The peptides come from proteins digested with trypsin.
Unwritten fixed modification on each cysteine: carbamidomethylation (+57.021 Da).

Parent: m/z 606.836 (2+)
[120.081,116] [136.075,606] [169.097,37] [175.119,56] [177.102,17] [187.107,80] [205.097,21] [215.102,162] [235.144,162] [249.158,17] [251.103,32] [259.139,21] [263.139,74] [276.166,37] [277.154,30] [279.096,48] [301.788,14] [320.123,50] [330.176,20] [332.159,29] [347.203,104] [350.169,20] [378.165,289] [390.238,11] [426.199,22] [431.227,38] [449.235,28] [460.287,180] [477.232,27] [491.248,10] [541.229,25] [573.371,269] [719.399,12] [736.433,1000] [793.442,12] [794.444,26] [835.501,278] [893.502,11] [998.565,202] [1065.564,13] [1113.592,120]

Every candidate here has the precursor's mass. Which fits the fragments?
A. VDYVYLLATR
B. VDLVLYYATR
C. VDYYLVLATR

A, sequence VDYVYLLATR.

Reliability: secure
Marked peaks: 136.075 [immonium Y]; 175.119 [y1]; 187.107 [a2]; 215.102 [b2]; 235.144 [internal-YV-CO]; 249.158 [internal-YL-CO]; 251.103 [internal-DY-CO]; 259.139 [y2-NH3]; 263.139 [internal-YV]; 276.166 [y2]; 277.154 [internal-YL]; 279.096 [internal-DY]; 330.176 [y3-NH3]; 347.203 [y3]; 350.169 [a3]; 378.165 [b3]; 390.238 [internal-YLL]; 426.199 [internal-YVY]; 449.235 [a4]; 460.287 [y4]; 477.232 [b4]; 541.229 [internal-DYVY]; 573.371 [y5]; 736.433 [y6]; 835.501 [y7]; 998.565 [y8]; 1113.592 [y9]